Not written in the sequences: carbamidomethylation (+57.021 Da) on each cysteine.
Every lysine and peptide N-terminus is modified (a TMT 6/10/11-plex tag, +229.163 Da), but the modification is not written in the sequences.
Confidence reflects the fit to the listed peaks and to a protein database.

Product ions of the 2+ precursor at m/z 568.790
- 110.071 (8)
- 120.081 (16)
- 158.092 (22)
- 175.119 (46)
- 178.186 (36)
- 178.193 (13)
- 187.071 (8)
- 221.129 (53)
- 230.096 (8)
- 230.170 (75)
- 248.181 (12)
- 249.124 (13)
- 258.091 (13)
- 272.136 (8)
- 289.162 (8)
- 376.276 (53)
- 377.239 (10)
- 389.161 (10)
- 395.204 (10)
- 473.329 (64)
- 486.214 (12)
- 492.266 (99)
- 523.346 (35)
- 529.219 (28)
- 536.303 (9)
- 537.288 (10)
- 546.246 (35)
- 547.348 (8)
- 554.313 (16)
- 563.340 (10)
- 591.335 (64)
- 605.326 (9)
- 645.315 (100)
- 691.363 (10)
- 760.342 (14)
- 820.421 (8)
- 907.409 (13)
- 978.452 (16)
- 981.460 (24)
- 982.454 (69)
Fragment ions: 175.119 -> y1 +R; 289.162 -> y3 +GG; 546.246 -> y5 +PC; 645.315 -> y6 +V; 760.342 -> y7 +D; 377.239 -> b1 +F; 492.266 -> b2 +D; 591.335 -> b3 +V; 158.092 -> y1-NH3; 272.136 -> y3-NH3; 529.219 -> y5-NH3; 563.340 -> a3; 230.096 -> internal PC-CO; 258.091 -> internal PC; 120.081 -> immonium F; 230.170 -> whole tag
Possible sequences: {"FDVPCGGR": "99%"}
Molecular formula: C46[13C]4H78N13[15N]O14S | Explained intensity: 52% | Bonds covered: 5 of 7 | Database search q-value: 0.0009 | Protein match: Collagen alpha-2(IV) chain (COL4A2, P08572) | Species: Homo sapiens | Measured neutral mass: 1135.565 Da

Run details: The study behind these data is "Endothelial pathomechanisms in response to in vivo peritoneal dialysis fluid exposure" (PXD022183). The sample originates from Homo sapiens. The sample was digested using trypsin. Measured on Q Exactive (HCD).